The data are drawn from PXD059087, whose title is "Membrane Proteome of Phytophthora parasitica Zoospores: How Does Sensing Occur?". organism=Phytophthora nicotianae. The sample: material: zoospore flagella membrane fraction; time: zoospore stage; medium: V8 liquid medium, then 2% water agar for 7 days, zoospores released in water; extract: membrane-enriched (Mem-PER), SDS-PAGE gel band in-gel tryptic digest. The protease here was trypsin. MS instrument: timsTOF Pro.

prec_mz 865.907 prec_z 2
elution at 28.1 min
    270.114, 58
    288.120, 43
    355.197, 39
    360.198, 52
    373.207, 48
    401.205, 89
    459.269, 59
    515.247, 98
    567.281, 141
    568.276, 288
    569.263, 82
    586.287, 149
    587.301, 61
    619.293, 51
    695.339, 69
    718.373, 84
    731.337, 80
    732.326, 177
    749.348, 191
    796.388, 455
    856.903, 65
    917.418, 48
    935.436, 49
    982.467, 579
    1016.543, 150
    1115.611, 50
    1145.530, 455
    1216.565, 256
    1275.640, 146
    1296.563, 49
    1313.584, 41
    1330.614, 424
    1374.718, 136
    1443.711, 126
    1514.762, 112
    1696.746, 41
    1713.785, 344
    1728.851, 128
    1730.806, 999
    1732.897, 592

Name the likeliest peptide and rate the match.
ESAINAYWTQYQEK
Reliability: secure, 99%
Lower-ranked matches: n/a

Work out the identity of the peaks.
288.120 [b3] | 373.207 [a4] | 401.205 [b4] | 515.247 [b5] | 567.281 [y4] | 568.276 [b6-H2O] | 569.263 [b6-NH3] | 586.287 [b6] | 695.339 [y5] | 731.337 [b7-H2O] | 732.326 [b7-NH3] | 749.348 [b7] | 796.388 [y6] | 856.903 [prec-H2O++] | 917.418 [b8-H2O] | 935.436 [b8] | 982.467 [y7] | 1145.530 [y8] | 1216.565 [y9] | 1313.584 [y10-NH3] | 1330.614 [y10] | 1443.711 [y11] | 1730.806 [prec]

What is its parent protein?
Plasma membrane ATPase (PMA1b, Q0Q5F2), residues 806 to 819 (shared; other genes: 5).